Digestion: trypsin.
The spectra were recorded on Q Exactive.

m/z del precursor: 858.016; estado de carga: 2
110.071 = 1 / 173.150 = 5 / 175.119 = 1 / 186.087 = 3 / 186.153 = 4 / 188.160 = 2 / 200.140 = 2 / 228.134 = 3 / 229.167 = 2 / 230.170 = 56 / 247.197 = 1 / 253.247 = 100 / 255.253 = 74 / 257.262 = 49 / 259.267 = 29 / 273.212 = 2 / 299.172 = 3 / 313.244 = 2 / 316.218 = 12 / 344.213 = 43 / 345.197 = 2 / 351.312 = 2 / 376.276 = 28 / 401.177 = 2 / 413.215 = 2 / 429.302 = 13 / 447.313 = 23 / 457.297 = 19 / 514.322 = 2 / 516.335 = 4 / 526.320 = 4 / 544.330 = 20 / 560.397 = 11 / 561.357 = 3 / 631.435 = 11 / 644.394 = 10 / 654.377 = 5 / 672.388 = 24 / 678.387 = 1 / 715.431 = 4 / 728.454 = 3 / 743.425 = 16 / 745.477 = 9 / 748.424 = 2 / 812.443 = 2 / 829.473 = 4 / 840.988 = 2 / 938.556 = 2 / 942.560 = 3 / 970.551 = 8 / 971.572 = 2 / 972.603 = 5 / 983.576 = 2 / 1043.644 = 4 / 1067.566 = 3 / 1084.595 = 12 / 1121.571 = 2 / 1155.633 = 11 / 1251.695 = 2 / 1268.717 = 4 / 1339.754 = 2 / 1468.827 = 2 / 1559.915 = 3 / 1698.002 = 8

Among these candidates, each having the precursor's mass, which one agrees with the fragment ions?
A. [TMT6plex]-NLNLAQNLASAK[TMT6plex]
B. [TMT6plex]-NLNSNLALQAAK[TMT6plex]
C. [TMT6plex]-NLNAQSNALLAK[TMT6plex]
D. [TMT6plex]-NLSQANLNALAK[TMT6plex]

D; [TMT6plex]-NLSQANLNALAK[TMT6plex]. Ion matches (b and y): 6 for A, 6 for B, 8 for C and 17 for D.

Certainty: confident, 99%
Fragment annotation: int(AN) (186.087), int(NL-CO) (200.140), int(NL) (228.134), whole tag (230.170), int(ANL) (299.172), a1 (316.218), b1 (344.213), y1 (376.276), int(SQAN) (401.177), int(ANLN) (413.215), a2 (429.302), y2 (447.313), b2 (457.297), a3 (516.335), b3-H2O (526.320), b3 (544.330), y3 (560.397), y4 (631.435), a4 (644.394), b4-H2O (654.377), b4 (672.388), a5 (715.431), y5-NH3 (728.454), b5 (743.425), y5 (745.477), a7 (942.560), b7 (970.551), y7 (972.603), y8 (1043.644), b8-NH3 (1067.566), b8 (1084.595), b9 (1155.633), b10-NH3 (1251.695), b10 (1268.717), b11 (1339.754)